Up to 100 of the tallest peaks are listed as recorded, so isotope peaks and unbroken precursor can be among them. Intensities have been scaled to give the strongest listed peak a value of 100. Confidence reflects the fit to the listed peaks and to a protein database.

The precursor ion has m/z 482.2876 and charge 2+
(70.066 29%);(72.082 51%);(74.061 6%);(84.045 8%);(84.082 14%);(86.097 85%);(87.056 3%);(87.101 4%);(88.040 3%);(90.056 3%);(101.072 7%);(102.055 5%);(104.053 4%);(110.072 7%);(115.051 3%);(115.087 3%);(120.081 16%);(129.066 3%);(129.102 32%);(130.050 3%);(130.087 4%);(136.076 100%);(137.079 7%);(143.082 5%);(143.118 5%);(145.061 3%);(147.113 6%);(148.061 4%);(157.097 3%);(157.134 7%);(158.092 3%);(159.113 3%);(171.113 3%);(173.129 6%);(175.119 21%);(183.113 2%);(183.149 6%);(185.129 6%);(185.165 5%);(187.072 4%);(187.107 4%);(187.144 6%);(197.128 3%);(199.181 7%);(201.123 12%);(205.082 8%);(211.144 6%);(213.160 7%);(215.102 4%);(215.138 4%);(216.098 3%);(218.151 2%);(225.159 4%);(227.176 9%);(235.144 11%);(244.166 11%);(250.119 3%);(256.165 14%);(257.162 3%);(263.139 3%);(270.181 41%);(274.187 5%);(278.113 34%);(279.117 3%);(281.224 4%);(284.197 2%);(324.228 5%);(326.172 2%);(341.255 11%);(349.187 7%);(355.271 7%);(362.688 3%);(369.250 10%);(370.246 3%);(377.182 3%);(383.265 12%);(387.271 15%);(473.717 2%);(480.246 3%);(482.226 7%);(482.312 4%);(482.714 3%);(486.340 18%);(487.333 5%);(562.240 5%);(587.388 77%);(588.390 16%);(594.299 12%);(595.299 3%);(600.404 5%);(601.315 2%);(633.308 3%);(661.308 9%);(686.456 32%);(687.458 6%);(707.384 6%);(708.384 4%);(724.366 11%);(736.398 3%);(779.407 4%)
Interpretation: GGYVTVLVR
Probability correct: 99%
Theoretical neutral mass: 962.5549 Da; Precursor error: +5.9 ppm; Cleavages seen: 7 of 8; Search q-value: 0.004; Neutral mass: 962.561 Da; Order not fixed by the main ion series: none
Fragment ions: imm(V) (72.082) | imm(T) (74.061) | imm(L/I) (86.097) | a2 (87.056) | imm(L/I) isotope (87.101) | b2 (115.051) | imm(Y) (136.076) | imm(Y) isotope (137.079) | y1-NH3 (158.092) | internal VT-CO (173.129) | y1 (175.119) | internal VT-H2O (183.113) | internal VL-CO (185.165) | internal VT (201.123) | internal VL (213.160) | internal YV-CO (235.144) | a3 (250.119) | y2-NH3 (257.162) | internal YV (263.139) | y2 (274.187) | b3 (278.113) | b3 isotope (279.117) | a4 (349.187) | y3-NH3 (370.246) | b4 (377.182) | y3 (387.271) | y4 (486.340) | y5 (587.388) | y5 isotope (588.390) | y6 (686.456) | y6 isotope (687.458)

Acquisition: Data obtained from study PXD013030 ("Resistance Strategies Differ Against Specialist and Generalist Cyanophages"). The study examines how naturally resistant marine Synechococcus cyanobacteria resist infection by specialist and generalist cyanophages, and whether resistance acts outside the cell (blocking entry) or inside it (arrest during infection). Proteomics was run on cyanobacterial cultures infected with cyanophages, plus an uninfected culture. Conditions of this sample: organism: Synechococcus; treatment: cyanophage infection. Proteins were digested with trypsin. Measured on Q Exactive (HCD).